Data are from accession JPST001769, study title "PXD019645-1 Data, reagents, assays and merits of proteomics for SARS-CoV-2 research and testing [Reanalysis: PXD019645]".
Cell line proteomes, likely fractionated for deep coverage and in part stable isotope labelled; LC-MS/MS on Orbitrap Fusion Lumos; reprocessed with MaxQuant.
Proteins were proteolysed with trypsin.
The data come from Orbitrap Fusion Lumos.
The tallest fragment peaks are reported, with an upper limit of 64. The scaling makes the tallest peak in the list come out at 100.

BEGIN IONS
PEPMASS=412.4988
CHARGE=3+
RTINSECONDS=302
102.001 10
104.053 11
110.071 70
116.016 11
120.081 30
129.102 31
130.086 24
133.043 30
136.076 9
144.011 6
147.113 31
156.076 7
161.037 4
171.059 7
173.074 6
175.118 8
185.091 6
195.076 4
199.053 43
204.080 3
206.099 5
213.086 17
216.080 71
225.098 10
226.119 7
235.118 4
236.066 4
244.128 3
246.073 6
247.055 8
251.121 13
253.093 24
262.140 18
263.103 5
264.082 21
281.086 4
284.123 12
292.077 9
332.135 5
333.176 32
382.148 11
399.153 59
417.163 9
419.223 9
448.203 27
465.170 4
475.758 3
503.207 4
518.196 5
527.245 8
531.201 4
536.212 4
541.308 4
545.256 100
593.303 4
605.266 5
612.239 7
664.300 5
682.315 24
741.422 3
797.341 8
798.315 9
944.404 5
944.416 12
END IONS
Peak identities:
y1: 147.113
y2: 262.140
y3: 333.176
y4: 448.203
y5: 545.256
y6: 682.315
y7: 797.341
y8: 944.416
b2: 292.077
y1-H2O: 129.102
y1-NH3: 130.086
y2-H2O: 244.128
y5-H2O: 527.245
y6-H2O: 664.300
a1: 133.043
a2: 264.082
internal PD-CO: 185.091
internal PD: 213.086
internal DH-CO: 225.098
internal HP: 235.118
internal DH: 253.093
internal FD: 263.103
internal PDA: 284.123
internal PDAD: 399.153
internal DHPD: 465.170
internal MFDH: 531.201
immonium M: 104.053
immonium H: 110.071
immonium F: 120.081
Plausible peptides: {"C[+57.0215]MFDHPDADK": "very strong"}
Mods: carbamidomethylation on C1
Precursor mass error: -0.1 ppm
Bond coverage: 8 of 9
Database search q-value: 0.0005
Measured neutral mass: 1234.475 Da
Residues whose order the peaks leave open: C1-M2